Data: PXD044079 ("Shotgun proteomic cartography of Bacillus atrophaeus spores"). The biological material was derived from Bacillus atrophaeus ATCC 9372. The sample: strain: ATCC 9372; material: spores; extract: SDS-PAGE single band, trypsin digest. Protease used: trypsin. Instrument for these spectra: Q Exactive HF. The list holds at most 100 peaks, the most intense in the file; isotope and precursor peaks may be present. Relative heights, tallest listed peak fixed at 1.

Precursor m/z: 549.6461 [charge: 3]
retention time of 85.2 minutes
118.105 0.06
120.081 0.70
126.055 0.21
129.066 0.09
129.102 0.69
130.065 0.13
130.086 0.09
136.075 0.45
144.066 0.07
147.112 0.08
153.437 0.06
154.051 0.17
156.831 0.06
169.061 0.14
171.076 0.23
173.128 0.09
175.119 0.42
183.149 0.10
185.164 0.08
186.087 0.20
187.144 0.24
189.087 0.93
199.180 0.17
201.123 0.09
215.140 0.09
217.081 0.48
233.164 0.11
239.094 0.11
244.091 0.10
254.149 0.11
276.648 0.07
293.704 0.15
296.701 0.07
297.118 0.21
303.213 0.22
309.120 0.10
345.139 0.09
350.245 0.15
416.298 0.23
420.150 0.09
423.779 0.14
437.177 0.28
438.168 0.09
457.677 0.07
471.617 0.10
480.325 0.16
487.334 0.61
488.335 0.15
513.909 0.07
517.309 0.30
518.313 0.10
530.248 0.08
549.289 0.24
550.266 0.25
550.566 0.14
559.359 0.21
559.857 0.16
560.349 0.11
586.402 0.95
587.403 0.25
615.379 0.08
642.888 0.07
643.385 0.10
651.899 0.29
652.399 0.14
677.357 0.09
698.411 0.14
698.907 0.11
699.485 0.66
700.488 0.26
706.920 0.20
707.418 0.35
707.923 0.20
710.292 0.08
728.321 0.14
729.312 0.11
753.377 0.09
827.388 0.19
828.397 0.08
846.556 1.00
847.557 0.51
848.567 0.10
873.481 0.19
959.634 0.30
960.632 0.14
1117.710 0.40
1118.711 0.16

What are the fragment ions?
  175.119 y1 +R
  303.213 y2 +K
  416.298 y3 +L
  487.334 y4 +A
  586.402 y5 +V
  293.704 y5++
  699.485 y6 +I
  350.245 y6++
  846.556 y7 +F
  423.779 y7++
  959.634 y8 +I
  480.325 y8++
  1117.710 y10 +GT
  559.359 y10++
  651.899 y12++ +GQ
  217.081 b2 +SE
  345.139 b3 +Q
  642.888 y12-H2O++
  643.385 y12-NH3++
  706.920 y13-H2O++
  707.418 y13-NH3++
  189.087 a2
  186.087 int. QG
  187.144 int. TI-CO
  215.140 int. TI
  120.081 F immonium
  488.335 y4 iso1
  559.857 y10++ iso1
  587.403 y5 iso1
  652.399 y12++ iso1
  700.488 y6 iso1
  707.923 y13-NH3++ iso1
  847.557 y7 iso1
  848.567 y7 iso2
  960.632 y8 iso1
  1118.711 y10 iso1

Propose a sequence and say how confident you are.
- SEQGQGTIFIVALKR [0.99]

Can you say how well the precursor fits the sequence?
Expected m/z 549.6457; deviation +0.8 ppm.

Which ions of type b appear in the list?
b2 and b3.